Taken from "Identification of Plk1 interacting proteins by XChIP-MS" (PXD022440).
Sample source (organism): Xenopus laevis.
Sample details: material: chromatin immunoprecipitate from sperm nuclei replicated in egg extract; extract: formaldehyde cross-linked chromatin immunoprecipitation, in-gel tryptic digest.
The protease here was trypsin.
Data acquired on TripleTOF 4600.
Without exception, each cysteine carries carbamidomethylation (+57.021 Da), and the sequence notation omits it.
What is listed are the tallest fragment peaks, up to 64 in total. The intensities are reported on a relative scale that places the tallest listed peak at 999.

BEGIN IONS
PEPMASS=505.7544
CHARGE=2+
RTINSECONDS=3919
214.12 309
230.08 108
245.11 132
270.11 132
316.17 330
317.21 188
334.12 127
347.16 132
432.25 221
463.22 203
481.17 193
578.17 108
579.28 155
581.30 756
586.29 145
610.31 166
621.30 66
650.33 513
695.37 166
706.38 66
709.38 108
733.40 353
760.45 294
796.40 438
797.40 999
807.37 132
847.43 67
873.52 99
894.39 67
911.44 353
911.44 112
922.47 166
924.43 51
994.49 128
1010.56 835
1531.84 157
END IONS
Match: VNFAM[Oxidation]DIGK (prob. 0.99)
Calculated monoisotopic mass: 1009.4903 Da
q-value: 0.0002
Observed mass: 1009.494 Da
Labelled peaks:
ion	m/z
y3+	317.21
y4+	432.25
int FAM[Oxidation]D	481.17
y5+	579.28
y7+	797.40
b7+	807.37
y8-CH4SO+	847.43
y8-NH3+	894.39
y8+	911.44